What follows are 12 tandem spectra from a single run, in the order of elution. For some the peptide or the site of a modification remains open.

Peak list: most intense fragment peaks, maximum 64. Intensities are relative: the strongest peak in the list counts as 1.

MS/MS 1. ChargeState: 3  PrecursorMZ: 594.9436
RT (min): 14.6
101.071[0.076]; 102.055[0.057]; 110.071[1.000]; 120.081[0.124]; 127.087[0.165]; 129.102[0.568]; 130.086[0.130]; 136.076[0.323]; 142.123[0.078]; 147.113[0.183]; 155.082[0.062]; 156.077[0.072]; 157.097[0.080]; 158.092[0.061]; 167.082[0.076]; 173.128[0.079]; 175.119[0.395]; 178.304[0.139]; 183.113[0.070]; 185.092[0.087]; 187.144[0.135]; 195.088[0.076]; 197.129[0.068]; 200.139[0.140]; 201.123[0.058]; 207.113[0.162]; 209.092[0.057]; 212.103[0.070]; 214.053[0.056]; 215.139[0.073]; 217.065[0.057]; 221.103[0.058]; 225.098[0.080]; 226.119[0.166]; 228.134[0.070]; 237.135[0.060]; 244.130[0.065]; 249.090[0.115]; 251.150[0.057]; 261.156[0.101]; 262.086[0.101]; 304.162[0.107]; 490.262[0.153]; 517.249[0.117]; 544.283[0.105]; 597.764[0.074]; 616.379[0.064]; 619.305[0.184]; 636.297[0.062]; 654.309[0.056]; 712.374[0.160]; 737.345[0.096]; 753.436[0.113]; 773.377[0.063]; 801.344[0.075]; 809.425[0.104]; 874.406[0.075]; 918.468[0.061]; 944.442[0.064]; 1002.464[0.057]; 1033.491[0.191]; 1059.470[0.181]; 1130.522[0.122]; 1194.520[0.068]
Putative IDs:
1) LTM[Oxidation]NLGAGAHTM[Oxidation]EYNK	0.90
Peak assignments: {"102.055": "immonium E", "110.071": "immonium H", "129.102": "y1-18", "130.086": "y1-17", "136.076": "immonium Y", "147.113": "y1", "187.144": "a2", "197.129": "b2-18", "215.139": "b2", "244.130": "y2-17", "261.156": "y2", "597.764": "y11(2+)", "636.297": "y5-64", "654.309": "y12(2+)", "737.345": "y6-64", "801.344": "y6", "874.406": "y7-64", "1002.464": "y9-64", "1130.522": "y11-64", "1194.520": "y11"}

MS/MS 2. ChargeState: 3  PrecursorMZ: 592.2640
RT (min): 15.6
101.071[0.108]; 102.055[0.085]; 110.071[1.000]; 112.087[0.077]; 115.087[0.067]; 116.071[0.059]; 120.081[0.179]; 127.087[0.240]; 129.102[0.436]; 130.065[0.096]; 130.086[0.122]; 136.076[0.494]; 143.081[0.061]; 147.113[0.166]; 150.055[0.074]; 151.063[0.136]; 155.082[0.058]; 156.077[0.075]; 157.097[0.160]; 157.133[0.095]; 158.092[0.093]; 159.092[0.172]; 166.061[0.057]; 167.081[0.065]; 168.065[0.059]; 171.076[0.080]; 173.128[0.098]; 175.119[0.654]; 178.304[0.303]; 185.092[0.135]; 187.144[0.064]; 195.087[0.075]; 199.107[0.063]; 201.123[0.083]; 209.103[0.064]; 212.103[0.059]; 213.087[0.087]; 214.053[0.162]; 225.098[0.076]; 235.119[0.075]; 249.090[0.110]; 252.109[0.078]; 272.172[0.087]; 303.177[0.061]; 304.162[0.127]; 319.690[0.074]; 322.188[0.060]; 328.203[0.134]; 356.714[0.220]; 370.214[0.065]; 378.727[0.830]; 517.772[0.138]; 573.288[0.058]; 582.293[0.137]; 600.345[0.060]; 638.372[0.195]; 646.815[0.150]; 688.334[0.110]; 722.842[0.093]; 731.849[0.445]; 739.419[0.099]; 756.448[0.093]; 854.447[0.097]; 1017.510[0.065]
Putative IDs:
1) TM[Oxidation]SM[Oxidation]EEYDTPNLRR	0.99
Peak assignments: {"102.055": "immonium E", "112.087": "immonium R-17", "136.076": "immonium Y", "158.092": "y1-17", "175.119": "y1", "185.092": "b2-64", "249.090": "b2", "319.690": "y5-17(2+)", "328.203": "y5(2+)", "370.214": "y6-17(2+)", "378.727": "y6(2+)", "517.772": "y8(2+)", "573.288": "y9-18(2+)", "582.293": "y9(2+)", "638.372": "y5-17", "646.815": "y10(2+)", "739.419": "y6-17", "756.448": "y6", "854.447": "y7-17", "1017.510": "y8-17"}

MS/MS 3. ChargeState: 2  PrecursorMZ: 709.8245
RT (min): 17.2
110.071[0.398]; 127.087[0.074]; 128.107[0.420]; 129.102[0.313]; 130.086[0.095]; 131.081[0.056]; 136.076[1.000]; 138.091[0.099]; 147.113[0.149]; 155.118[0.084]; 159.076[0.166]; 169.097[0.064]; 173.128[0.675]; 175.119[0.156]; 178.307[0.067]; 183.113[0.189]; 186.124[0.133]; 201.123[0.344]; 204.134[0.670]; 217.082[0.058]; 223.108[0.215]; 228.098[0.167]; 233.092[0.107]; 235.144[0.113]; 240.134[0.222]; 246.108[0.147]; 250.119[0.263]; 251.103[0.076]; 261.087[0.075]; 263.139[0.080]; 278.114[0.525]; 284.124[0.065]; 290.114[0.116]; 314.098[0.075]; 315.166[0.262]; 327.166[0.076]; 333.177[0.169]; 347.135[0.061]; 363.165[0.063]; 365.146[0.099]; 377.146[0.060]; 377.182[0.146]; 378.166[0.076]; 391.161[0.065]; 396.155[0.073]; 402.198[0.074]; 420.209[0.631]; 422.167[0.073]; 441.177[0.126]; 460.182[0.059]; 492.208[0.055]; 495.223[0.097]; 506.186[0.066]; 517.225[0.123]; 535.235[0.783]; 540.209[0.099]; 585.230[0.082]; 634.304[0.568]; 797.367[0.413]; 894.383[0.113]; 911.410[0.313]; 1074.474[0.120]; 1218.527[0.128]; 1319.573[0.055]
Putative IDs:
1) VTGSYNYVDSEGK	0.99
Peak assignments: {"129.102": "y1-18", "130.086": "y1-17", "131.081": "internal TG-28", "136.076": "immonium Y", "147.113": "y1", "159.076": "internal TG", "173.128": "a2", "183.113": "b2-18", "186.124": "y2-18", "201.123": "b2", "204.134": "y2", "217.082": "internal SE", "223.108": "internal SY-28", "228.098": "internal TGS-18", "233.092": "internal SY-18", "235.144": "internal YV-28", "240.134": "b3-18", "246.108": "internal TGS", "250.119": "internal YN-28", "251.103": "internal SY", "263.139": "internal YV", "278.114": "internal YN", "315.166": "y3-18", "327.166": "b4-18", "333.177": "y3", "347.135": "internal SYN-18", "365.146": "internal SYN", "377.182": "internal NYV", "378.166": "internal YVD", "402.198": "y4-18", "420.209": "y4", "422.167": "internal GSYN", "441.177": "internal YNY", "492.208": "internal NYVD", "517.225": "y5-18", "535.235": "y5", "634.304": "y6", "797.367": "y7", "894.383": "y8-17", "911.410": "y8", "1074.474": "y9", "1218.527": "y11", "1319.573": "y12"}

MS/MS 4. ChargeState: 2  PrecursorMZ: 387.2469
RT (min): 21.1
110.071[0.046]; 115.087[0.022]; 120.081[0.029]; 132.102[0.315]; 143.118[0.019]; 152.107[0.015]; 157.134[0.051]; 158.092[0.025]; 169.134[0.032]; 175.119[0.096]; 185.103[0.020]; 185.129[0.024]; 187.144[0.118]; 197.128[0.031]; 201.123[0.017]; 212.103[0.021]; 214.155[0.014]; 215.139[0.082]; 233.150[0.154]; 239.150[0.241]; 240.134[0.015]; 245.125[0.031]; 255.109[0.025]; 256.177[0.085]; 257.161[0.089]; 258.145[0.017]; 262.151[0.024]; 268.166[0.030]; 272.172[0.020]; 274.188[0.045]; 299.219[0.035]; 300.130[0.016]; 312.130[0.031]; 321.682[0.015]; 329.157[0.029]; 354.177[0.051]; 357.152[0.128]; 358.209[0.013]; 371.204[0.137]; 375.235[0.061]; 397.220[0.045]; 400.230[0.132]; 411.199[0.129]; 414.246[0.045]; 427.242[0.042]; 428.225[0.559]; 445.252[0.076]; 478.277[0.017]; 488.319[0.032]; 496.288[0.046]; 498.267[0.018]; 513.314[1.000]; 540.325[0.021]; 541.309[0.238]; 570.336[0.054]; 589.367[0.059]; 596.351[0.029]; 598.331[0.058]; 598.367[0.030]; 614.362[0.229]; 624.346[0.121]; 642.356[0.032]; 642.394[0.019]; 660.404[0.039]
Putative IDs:
1) LATLISR	0.85
2) something else	0.15
Peak assignments: {"157.134": "a2", "158.092": "y1-17", "175.119": "y1", "185.129": "b2", "245.125": "y2-17", "262.151": "y2", "268.166": "b3-18", "358.209": "y3-17", "375.235": "y3", "488.319": "y4", "589.367": "y5", "642.394": "y6-18", "660.404": "y6"}

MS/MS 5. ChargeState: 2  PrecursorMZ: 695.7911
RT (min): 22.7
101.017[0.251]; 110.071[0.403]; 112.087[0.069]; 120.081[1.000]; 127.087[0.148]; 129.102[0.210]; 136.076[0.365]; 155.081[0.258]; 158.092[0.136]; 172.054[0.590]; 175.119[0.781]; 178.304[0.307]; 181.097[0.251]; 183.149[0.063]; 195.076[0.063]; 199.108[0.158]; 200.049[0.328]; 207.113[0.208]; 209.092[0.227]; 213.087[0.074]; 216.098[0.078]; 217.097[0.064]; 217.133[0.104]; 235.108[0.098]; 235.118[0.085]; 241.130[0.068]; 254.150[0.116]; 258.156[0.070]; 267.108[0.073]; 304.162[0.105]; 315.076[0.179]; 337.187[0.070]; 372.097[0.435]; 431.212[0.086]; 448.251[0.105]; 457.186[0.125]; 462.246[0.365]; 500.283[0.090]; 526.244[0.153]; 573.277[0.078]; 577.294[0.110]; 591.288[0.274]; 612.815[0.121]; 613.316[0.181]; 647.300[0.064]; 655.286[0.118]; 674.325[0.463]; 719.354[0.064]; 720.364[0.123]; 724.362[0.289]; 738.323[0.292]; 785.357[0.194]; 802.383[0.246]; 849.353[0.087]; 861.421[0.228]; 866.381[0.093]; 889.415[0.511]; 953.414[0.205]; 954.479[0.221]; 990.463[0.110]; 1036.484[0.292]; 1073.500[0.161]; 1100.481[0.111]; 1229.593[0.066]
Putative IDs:
1) EPFSQM[Oxidation]EGFM[Oxidation]R	0.90
Peak assignments: {"112.087": "immonium R-17", "120.081": "immonium F", "158.092": "y1-17", "175.119": "y1", "199.108": "a2", "209.092": "b2-18", "258.156": "y2-64", "457.186": "y7-17(2+)", "462.246": "y4-64", "526.244": "y4", "591.288": "y5-64", "655.286": "y5", "738.323": "y6-64", "866.381": "y7-64", "953.414": "y8-64", "1100.481": "y9-64"}

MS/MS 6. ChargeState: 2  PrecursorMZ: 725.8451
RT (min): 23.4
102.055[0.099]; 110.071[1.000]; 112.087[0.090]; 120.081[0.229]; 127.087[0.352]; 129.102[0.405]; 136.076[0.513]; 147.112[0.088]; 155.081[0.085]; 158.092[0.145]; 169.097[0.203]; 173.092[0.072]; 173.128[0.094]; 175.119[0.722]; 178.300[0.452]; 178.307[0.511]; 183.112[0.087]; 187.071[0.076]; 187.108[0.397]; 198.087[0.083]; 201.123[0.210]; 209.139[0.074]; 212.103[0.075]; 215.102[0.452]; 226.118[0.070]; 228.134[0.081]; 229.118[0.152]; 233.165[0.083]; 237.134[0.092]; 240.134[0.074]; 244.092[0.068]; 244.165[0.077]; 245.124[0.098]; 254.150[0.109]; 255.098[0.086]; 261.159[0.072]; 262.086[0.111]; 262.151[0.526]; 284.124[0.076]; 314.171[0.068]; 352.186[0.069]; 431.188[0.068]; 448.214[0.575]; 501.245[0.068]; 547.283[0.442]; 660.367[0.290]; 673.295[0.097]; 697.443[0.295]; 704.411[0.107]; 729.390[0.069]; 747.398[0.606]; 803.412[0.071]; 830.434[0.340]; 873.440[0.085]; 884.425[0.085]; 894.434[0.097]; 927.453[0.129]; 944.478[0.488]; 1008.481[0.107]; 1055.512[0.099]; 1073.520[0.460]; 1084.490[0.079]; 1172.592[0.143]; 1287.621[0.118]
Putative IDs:
1) VDVENM[Oxidation]SLVGESR	0.99
Peak assignments: {"102.055": "immonium E", "112.087": "immonium R-17", "158.092": "y1-17", "175.119": "y1", "187.108": "a2", "215.102": "b2", "245.124": "y2-17", "262.151": "y2", "314.171": "b3", "431.188": "y4-17", "448.214": "y4", "547.283": "y5", "660.367": "y6", "729.390": "y7-18", "747.398": "y7", "830.434": "y8-64", "894.434": "y8", "944.478": "y9-64", "1008.481": "y9", "1073.520": "y10-64", "1172.592": "y11-64", "1287.621": "y12-64"}

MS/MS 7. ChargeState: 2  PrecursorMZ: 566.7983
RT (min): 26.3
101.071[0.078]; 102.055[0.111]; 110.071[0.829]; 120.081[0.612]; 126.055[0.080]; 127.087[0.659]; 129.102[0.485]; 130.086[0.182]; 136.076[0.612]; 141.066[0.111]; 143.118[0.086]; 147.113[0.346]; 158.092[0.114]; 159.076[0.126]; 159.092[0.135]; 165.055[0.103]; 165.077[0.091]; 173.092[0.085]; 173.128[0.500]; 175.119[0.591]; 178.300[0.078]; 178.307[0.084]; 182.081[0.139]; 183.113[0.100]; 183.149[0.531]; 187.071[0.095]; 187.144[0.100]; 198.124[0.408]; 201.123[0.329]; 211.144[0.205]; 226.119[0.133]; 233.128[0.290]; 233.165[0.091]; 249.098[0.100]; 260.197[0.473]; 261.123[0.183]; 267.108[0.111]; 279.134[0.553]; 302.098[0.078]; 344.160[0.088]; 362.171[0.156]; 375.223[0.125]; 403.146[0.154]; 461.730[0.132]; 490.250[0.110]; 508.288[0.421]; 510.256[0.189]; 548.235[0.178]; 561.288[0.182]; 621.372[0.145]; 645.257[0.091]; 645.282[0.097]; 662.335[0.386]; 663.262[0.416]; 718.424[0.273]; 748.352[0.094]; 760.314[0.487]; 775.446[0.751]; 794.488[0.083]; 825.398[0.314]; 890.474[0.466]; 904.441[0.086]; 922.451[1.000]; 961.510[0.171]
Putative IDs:
1) LPPYTADDLK	0.99
Peak assignments: {"129.102": "y1-18", "130.086": "y1-17", "136.076": "immonium Y", "147.113": "y1", "183.149": "a2", "211.144": "b2", "260.197": "y2", "302.098": "internal ADD", "344.160": "internal PYT-18", "362.171": "internal PYT", "375.223": "y3", "403.146": "internal TADD", "461.730": "y8(2+)", "490.250": "y4", "510.256": "y9(2+)", "548.235": "internal PYTAD", "561.288": "y5", "662.335": "y6", "663.262": "internal PYTADD", "825.398": "y7", "904.441": "y8-18", "922.451": "y8"}

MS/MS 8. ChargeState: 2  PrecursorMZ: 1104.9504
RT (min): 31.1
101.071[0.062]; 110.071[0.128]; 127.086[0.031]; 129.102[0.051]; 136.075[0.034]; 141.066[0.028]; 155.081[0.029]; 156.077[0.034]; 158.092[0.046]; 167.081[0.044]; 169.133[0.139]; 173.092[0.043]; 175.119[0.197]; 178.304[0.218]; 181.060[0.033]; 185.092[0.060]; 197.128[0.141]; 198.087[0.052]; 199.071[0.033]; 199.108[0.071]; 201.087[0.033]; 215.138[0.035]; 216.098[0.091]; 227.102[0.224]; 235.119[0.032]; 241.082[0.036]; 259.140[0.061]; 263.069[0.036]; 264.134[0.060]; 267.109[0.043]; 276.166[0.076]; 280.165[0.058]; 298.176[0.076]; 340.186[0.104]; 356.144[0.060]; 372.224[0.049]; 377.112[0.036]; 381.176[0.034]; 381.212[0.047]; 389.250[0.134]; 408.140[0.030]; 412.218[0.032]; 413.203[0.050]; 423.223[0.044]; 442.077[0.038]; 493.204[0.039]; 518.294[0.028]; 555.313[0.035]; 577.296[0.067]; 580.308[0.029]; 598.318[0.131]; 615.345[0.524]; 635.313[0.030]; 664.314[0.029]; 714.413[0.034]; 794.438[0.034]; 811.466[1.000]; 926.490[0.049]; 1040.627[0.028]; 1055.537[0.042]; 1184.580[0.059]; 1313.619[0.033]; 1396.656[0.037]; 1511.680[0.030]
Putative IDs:
1) AEGDNM[Oxidation]DM[Oxidation]EEEDPVPEITR	0.99
Peak assignments: {"158.092": "y1-17", "169.133": "internal PV-28", "173.092": "a2", "175.119": "y1", "197.128": "internal PV", "199.108": "internal PE-28", "201.087": "b2", "215.138": "internal IT", "227.102": "internal PE", "259.140": "y2-17", "263.069": "internal M[Oxidation]D", "276.166": "y2", "340.186": "internal PEI", "372.224": "y3-17", "377.112": "internal DNM[Oxidation]", "389.250": "y3", "423.223": "internal PVPE", "518.294": "y4", "598.318": "y5-17", "615.345": "y5", "714.413": "y6", "794.438": "y7-17", "811.466": "y7", "926.490": "y8", "1055.537": "y9", "1184.580": "y10", "1313.619": "y11", "1396.656": "y12-64", "1511.680": "y13-64"}

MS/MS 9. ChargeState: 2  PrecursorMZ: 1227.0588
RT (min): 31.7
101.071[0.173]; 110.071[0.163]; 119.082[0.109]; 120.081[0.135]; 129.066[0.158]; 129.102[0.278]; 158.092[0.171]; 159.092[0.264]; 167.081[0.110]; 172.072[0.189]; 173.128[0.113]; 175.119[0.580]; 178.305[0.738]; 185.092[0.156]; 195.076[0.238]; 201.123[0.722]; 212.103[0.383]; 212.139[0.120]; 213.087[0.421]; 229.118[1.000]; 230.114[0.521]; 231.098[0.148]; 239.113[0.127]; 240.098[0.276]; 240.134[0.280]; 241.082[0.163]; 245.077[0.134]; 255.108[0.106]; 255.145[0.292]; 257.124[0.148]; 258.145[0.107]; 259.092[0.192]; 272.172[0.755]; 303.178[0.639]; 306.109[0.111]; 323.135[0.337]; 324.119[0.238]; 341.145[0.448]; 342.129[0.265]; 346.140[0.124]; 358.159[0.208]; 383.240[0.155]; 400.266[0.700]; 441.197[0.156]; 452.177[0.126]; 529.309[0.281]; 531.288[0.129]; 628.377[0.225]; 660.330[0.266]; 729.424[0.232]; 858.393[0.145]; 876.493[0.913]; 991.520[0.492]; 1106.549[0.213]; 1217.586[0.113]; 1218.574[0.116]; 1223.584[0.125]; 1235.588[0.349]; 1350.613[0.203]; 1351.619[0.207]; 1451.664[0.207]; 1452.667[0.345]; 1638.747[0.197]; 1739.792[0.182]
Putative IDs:
1) VEETQQTWTDEDDFTVEKPR	0.99
Peak assignments: {"101.071": "immonium Q", "120.081": "immonium F", "158.092": "y1-17", "159.092": "immonium W", "175.119": "y1", "201.123": "a2", "212.103": "internal TQ-18", "213.087": "internal ET-18", "229.118": "b2", "230.114": "internal TQ", "231.098": "internal ET", "240.134": "internal EK-18", "241.082": "internal EE-18", "245.077": "internal DE", "255.145": "y2-17", "257.124": "internal QQ", "258.145": "internal EK", "259.092": "internal EE", "272.172": "y2", "358.159": "b3", "383.240": "y3-17", "400.266": "y3", "441.197": "b4-18", "529.309": "y4", "628.377": "y5", "729.424": "y6", "876.493": "y7", "991.520": "y8", "1106.549": "y9", "1217.586": "y10-18", "1235.588": "y10", "1350.613": "y11", "1351.619": "y11 iso1", "1451.664": "y12", "1452.667": "y12 iso1"}

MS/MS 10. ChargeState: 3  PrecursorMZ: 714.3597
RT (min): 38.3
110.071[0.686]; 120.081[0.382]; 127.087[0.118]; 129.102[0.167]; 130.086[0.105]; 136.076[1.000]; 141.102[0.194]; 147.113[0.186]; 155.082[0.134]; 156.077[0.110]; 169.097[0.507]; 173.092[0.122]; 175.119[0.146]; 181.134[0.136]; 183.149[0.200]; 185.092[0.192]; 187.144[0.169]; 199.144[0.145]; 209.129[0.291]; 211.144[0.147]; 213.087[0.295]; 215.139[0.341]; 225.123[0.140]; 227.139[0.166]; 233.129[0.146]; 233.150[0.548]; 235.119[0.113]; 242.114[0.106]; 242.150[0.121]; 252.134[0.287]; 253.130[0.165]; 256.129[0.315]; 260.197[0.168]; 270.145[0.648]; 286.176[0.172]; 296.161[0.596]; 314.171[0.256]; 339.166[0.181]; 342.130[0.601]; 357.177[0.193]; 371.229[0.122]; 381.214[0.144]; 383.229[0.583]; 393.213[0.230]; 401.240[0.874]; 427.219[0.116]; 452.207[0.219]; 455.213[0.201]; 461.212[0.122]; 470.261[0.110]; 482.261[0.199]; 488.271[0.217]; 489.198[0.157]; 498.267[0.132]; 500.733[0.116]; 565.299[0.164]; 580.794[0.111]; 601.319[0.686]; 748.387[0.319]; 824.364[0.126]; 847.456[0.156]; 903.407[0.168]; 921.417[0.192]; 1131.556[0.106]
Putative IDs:
1) YPGSGGGIHGGGSPIVFPDEIK	0.60
2) something else	0.40
Peak assignments: {"110.071": "immonium H", "120.081": "immonium F", "129.102": "y1-18", "130.086": "y1-17", "136.076": "immonium Y", "147.113": "y1", "233.129": "a2", "242.114": "internal PGS", "260.197": "y2", "342.130": "internal PDE", "371.229": "y3-18", "455.213": "internal PDEI", "489.198": "internal FPDE", "601.319": "y5", "748.387": "y6", "847.456": "y7"}

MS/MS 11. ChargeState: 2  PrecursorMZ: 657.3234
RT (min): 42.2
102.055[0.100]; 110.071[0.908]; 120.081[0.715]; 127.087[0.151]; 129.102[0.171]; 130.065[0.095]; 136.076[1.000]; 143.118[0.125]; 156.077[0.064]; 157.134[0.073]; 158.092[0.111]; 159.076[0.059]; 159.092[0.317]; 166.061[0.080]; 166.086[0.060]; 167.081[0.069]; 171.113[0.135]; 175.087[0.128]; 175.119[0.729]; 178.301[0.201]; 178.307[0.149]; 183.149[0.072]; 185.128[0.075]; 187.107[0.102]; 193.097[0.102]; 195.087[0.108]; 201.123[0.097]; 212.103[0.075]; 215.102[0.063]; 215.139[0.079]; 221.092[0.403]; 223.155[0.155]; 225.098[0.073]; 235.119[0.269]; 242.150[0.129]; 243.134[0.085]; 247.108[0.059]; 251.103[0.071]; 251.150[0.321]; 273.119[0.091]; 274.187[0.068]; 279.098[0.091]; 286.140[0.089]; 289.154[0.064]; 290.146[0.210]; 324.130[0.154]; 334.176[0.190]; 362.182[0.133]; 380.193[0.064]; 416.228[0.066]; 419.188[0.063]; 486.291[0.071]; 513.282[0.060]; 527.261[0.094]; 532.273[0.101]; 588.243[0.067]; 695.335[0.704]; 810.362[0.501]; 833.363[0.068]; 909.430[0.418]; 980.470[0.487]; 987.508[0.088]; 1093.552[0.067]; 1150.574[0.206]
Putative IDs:
1) YGLAVDYLEDR	0.99
Peak assignments: {"102.055": "immonium E", "136.076": "immonium Y", "143.118": "internal GL-28", "157.134": "internal LA-28", "158.092": "y1-17", "171.113": "internal GL", "175.119": "y1", "185.128": "internal LA", "187.107": "internal VD-28", "193.097": "a2", "215.102": "internal VD", "215.139": "internal LE-28", "221.092": "b2", "242.150": "internal GLA", "243.134": "internal LE", "251.103": "internal DY-28", "273.119": "y2-17", "279.098": "internal DY", "286.140": "internal AVD", "290.146": "y2", "334.176": "b3", "419.188": "y3", "532.273": "y4", "695.335": "y5", "810.362": "y6", "909.430": "y7", "980.470": "y8", "1093.552": "y9", "1150.574": "y10"}

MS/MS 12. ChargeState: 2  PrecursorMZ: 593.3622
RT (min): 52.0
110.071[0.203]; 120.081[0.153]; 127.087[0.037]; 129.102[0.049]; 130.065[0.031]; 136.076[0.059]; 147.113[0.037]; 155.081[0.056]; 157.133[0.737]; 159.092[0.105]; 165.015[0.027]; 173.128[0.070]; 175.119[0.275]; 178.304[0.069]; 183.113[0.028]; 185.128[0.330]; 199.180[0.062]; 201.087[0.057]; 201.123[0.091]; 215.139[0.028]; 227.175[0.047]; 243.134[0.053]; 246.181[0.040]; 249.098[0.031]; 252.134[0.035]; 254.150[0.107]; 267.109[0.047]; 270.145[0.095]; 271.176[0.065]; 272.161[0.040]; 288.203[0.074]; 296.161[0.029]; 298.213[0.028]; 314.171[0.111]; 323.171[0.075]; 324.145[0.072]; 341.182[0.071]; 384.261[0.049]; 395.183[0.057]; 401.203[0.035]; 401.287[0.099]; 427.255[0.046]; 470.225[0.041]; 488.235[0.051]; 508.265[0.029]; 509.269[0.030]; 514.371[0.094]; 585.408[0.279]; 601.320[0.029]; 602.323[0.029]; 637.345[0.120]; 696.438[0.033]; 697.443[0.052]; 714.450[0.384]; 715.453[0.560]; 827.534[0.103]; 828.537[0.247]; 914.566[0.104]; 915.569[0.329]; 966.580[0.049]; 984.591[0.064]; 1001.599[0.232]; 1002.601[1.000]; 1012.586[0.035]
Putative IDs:
1) ALSSIEAILIR	0.99
Peak assignments: {"157.133": "a2", "173.128": "internal LS-28", "175.119": "y1", "183.113": "internal LS-18", "185.128": "b2", "199.180": "internal IL-28", "201.087": "internal EA", "201.123": "internal LS", "215.139": "internal IE-28", "227.175": "internal IL", "243.134": "internal IE", "254.150": "b3-18", "271.176": "y2-17", "272.161": "b3", "288.203": "y2", "296.161": "internal IEA-18", "298.213": "internal AIL", "314.171": "internal IEA", "341.182": "b4-18", "384.261": "y3-17", "401.203": "internal SIEA", "401.287": "y3", "427.255": "internal IEAI", "514.371": "y4", "585.408": "y5", "601.320": "b6", "696.438": "y6-18", "714.450": "y6", "827.534": "y7", "914.566": "y8", "1001.599": "y9"}

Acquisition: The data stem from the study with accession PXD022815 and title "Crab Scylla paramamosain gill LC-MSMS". Sample from Scylla paramamosain. The proteins underwent trypsin digestion. Spectra from Orbitrap Fusion Lumos, fragmentation method HCD.